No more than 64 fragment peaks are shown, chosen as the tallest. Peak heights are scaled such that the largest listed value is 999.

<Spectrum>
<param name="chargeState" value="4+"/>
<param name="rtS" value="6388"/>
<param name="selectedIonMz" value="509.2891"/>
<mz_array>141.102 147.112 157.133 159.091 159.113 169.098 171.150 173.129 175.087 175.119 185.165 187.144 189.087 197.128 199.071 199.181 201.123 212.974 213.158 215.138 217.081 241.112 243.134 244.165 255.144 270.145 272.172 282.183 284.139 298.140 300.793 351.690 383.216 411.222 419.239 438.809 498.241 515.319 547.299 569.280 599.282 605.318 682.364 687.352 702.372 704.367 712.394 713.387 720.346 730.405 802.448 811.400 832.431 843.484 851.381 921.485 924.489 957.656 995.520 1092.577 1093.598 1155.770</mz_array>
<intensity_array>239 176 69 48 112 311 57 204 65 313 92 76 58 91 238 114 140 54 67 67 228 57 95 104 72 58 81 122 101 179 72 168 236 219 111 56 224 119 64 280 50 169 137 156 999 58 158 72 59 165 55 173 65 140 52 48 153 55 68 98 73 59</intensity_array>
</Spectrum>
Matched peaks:
175.119  y1
383.216  y3
498.241  y4
569.280  y5
682.364  y6
811.400  y7
924.489  y8
995.520  y9
1092.577  y10
515.319  b5
730.405  b7
843.484  b8
241.112  y4-NH3++
712.394  b7-H2O
713.387  b7-NH3
282.183  internal PAL
411.222  internal PALE
Match: KISSVQSIVPALEIAN(deam)AHR, secure, 99%
PTMs: deamidation on N16; Elemental formula: C89H152N26O28; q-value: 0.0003; Measured neutral mass: 2033.127 Da

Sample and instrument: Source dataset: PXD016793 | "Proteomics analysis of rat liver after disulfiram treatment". Organism of origin: Rattus norvegicus. Sample details: strain: Sprague-Dawley; material: liver; treatment: disulfiram; dose: 100 mg/kg body weight; medium: standard diet; time: 12 weeks. The digest was prepared with trypsin. Recorded with HCD fragmentation (instrument: Q Exactive).